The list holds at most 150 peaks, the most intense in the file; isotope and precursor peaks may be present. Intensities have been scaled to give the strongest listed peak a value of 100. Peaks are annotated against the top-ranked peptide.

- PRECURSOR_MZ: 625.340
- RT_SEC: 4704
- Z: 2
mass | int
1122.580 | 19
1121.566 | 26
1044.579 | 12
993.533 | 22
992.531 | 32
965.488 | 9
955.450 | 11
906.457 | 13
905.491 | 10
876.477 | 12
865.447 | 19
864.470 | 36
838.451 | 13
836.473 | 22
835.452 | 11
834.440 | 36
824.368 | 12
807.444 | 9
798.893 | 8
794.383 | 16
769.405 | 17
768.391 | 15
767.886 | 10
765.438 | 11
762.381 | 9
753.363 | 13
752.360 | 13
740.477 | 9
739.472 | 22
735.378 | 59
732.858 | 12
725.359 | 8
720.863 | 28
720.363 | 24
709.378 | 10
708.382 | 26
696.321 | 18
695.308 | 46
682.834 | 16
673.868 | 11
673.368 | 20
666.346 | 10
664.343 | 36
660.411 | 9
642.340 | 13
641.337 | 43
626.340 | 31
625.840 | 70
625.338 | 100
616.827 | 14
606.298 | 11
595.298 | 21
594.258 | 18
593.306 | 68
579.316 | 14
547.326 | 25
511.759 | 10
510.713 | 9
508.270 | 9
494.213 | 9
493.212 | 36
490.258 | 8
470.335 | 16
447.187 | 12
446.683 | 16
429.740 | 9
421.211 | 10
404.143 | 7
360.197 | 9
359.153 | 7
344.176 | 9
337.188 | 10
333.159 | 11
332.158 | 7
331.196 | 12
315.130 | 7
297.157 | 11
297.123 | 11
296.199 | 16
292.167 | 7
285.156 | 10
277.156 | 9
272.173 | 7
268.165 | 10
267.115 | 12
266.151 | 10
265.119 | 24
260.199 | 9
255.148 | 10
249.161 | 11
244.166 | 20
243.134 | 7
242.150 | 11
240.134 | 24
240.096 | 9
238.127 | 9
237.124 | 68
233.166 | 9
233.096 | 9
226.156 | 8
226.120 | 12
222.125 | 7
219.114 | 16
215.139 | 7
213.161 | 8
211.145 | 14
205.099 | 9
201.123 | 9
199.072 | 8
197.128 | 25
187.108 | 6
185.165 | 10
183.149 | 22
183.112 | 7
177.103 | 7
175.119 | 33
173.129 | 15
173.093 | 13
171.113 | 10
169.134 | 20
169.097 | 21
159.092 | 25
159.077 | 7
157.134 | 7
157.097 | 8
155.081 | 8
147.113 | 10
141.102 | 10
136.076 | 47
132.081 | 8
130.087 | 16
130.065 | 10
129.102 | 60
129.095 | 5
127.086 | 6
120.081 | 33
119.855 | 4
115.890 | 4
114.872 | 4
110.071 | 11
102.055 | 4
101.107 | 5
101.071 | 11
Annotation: 175.119 is y1, 508.270 is y3, 595.298 is y4, 708.382 is y5, 807.444 is y6, 864.470 is y7, 992.531 is y8, 1121.566 is y9, 344.176 is y2-17, 490.258 is y3-18, 240.134 is b2-18, 101.107 is a1, 616.827 is prec-17^2+, 625.338 is prec^2+, 101.071 is Imm-Q, 102.055 is Imm-E, 120.081 is Imm-F, 159.092 is Imm-W, 625.840 is prec^2+ 13C, 626.340 is prec^2+ 13C2, 993.533 is y8 13C
Putative peptide: KEQGVLSFWR, high
Formula: C58H88N16O15
Theoretical neutral mass: 1248.6615 Da
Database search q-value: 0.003
Observed mass: 1248.665 Da
Cleavage: one end was not made by the enzyme

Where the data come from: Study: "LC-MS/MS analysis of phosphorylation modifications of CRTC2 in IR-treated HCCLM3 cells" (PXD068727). The sample derives from Homo sapiens. Sample conditions: strain: HCCLM3; material: cells; treatment: ionizing irradiation; extract: CRTC2 pull-down, tryptic digest. The digest was prepared with trypsin. Fragment spectra were generated by HCD and measured on Orbitrap Eclipse.